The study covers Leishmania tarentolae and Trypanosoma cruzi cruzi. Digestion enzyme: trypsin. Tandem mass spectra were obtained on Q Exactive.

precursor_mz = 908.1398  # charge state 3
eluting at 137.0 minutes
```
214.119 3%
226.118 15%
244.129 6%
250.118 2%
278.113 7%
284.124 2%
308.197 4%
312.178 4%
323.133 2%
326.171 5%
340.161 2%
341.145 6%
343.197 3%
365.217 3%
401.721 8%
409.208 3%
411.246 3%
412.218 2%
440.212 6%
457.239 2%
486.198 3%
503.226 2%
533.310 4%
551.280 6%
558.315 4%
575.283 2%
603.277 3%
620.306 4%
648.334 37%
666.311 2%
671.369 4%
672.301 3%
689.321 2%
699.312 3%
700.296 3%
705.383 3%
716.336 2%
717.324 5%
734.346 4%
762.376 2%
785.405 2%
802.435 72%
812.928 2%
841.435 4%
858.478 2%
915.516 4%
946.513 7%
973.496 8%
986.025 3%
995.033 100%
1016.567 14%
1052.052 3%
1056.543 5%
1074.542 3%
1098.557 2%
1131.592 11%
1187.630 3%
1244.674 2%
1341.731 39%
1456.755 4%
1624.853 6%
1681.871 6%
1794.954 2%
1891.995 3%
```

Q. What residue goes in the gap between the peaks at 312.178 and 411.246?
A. The distance between the peaks is 99.068, which fits the residue mass of valine (V), 99.068.

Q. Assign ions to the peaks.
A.
214.119	int VN
226.118	b3-H2O
244.129	b3
250.118	int NY-CO
278.113	int NY
284.124	int PAD
308.197	int PPL
312.178	y2
326.171	int DPL
341.145	int GPAD
343.197	b4
365.217	int PPLG
401.721	y6²⁺
411.246	y3
440.212	b5-NH3
457.239	b5
533.310	int PPLGPA
551.280	int PLGPAD
558.315	y4
603.277	b6-NH3
620.306	b6
671.369	y11²⁺
705.383	y5
716.336	b7-H2O
717.324	b7-NH3
734.346	b7
785.405	y6-NH3
802.435	y6
812.928	y14²⁺
841.435	y15²⁺
915.516	y7
946.513	y17²⁺
986.025	y18-H2O²⁺
995.033	y18²⁺
1016.567	y8
1052.052	y19²⁺
1098.557	b11
1131.592	y9
1244.674	y10
1341.731	y11
1456.755	y12
1624.853	y14
1681.871	y15
1794.954	y16
1891.995	y17

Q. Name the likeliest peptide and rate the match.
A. GSVVNYNPPLGPADPLDTIPFFVHR (prob. 0.99)

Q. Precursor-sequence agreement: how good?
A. Theoretical m/z = 908.1378, thus error = +2.2 ppm.

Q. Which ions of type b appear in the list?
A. b3, b4, b5, b6, b7 and b11.

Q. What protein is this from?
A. Uncharacterized protein (C4B63_31g116, A0A2V2VD42, Trypanosoma cruzi), residues 199 to 223 (not unique: other genes encoding it, 2).

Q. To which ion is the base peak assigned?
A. Identity of m/z 995.033: y18²⁺ - the last 18 residues (PPLGPADPLDTIPFFVHR), charge 2+.